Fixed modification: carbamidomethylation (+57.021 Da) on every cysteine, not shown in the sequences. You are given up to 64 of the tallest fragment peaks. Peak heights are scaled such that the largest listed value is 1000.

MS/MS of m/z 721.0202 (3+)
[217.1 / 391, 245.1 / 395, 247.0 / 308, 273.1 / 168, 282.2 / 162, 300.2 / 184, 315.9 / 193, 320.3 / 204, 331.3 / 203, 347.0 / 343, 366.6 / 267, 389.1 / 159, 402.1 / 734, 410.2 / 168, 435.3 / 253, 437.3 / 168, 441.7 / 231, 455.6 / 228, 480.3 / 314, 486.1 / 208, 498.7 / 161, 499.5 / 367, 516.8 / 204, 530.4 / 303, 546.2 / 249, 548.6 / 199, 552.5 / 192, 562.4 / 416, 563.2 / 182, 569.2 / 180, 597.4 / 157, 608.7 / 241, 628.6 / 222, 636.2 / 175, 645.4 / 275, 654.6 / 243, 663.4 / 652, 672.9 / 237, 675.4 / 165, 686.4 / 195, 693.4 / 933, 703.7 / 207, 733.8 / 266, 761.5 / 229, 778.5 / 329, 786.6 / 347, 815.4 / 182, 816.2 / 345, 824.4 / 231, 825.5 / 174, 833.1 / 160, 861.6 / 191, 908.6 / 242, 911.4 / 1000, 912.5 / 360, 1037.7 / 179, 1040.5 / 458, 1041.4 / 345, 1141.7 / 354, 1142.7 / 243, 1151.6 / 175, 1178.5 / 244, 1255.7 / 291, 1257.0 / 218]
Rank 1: VM[+15.9949]APFTPFLTESMYQNLR, high, 99%
Modified residues: oxidation on M2 | Molecular formula: C98H149N23O28S2 | Calculated mass: 2160.0384 Da | Source protein: isoleucine--tRNA ligase (CHLRE_16g651750v5, A8J9F3) | Precursor neutral mass: 2160.039 Da
Peak labels:
[217.1 / 391 unassigned, 245.1 / 395 unassigned, 247.0 / 308 b2+, 273.1 / 168 unassigned, 282.2 / 162 unassigned, 300.2 / 184 b3-H2O+, 315.9 / 193 unassigned, 320.3 / 204 unassigned, 331.3 / 203 unassigned, 347.0 / 343 unassigned, 366.6 / 267 unassigned, 389.1 / 159 unassigned, 402.1 / 734 y3+, 410.2 / 168 unassigned, 435.3 / 253 unassigned, 437.3 / 168 unassigned, 441.7 / 231 unassigned, 455.6 / 228 unassigned, 480.3 / 314 unassigned, 486.1 / 208 unassigned, 498.7 / 161 unassigned, 499.5 / 367 unassigned, 516.8 / 204 unassigned, 530.4 / 303 y4+, 546.2 / 249 unassigned, 548.6 / 199 unassigned, 552.5 / 192 b10-H2O++, 562.4 / 416 b5+, 563.2 / 182 b5+ iso1, 569.2 / 180 unassigned, 597.4 / 157 unassigned, 608.7 / 241 unassigned, 628.6 / 222 unassigned, 636.2 / 175 unassigned, 645.4 / 275 b6-H2O+, 654.6 / 243 unassigned, 663.4 / 652 b6+, 672.9 / 237 unassigned, 675.4 / 165 y5-H2O+, 686.4 / 195 unassigned, 693.4 / 933 y5+, 703.7 / 207 unassigned, 733.8 / 266 unassigned, 761.5 / 229 unassigned, 778.5 / 329 unassigned, 786.6 / 347 unassigned, 815.4 / 182 unassigned, 816.2 / 345 b14++, 824.4 / 231 y6+, 825.5 / 174 unassigned, 833.1 / 160 unassigned, 861.6 / 191 unassigned, 908.6 / 242 unassigned, 911.4 / 1000 y7+, 912.5 / 360 y7+ iso1, 1037.7 / 179 unassigned, 1040.5 / 458 y8+, 1041.4 / 345 y8+ iso1, 1141.7 / 354 y9+, 1142.7 / 243 y9+ iso1, 1151.6 / 175 unassigned, 1178.5 / 244 unassigned, 1255.7 / 291 unassigned, 1257.0 / 218 unassigned]

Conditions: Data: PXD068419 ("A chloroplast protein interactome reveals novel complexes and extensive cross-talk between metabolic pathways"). The sample was sourced from Chlamydomonas reinhardtii. Experimental condition: material: cells; genotype: expressing Venus-3xFLAG-tagged chloroplast protein; treatment: anti-FLAG affinity purification; medium: TP medium, air bubbling, 150 umol photons m-2 s-1 light; extract: FLAG pull-down eluate, in-gel tryptic digest. The peptides come from proteins digested with trypsin. Measurements were performed with Orbitrap Fusion Lumos as the instrument. Fragment tolerance: 0.5 m/z.